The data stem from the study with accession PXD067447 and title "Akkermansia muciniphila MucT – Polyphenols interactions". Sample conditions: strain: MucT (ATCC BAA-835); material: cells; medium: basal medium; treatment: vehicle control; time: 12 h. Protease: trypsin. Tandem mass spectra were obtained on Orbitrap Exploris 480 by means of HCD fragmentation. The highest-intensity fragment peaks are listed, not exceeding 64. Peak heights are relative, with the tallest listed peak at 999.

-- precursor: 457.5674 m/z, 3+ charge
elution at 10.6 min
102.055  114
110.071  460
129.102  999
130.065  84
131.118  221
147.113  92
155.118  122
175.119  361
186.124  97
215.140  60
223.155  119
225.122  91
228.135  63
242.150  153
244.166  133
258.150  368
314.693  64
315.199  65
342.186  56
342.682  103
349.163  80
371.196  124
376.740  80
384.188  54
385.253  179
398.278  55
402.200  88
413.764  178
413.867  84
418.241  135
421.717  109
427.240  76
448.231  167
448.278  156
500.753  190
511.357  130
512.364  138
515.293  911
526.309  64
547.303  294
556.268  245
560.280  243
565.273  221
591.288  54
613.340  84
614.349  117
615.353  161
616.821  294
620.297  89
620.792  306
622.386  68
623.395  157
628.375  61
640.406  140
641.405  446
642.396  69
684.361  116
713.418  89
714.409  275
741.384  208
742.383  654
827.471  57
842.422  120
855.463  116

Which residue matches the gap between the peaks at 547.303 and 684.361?
It works out to 137.058, which fits histidine (H) (residue mass 137.059).

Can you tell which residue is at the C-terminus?
R = arginine.

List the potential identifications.
LQEGTTGHVVCAR
Conf.: 0.99
Runners-up: n/a

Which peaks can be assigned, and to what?
imm E at 102.06; imm H at 110.07; y1 at 175.12; b2-NH3 at 225.12; b2 at 242.15; y6^2+ at 342.68; y3 at 349.16; b3 at 371.20; y8^2+ at 421.72; y4 at 448.23; y10^2+ at 500.75; y5 at 547.30; y11-H2O^2+ at 556.27; y11^2+ at 565.27; y12-H2O^2+ at 620.30; y12-NH3^2+ at 620.79; y6 at 684.36; y7 at 741.38; y8 at 842.42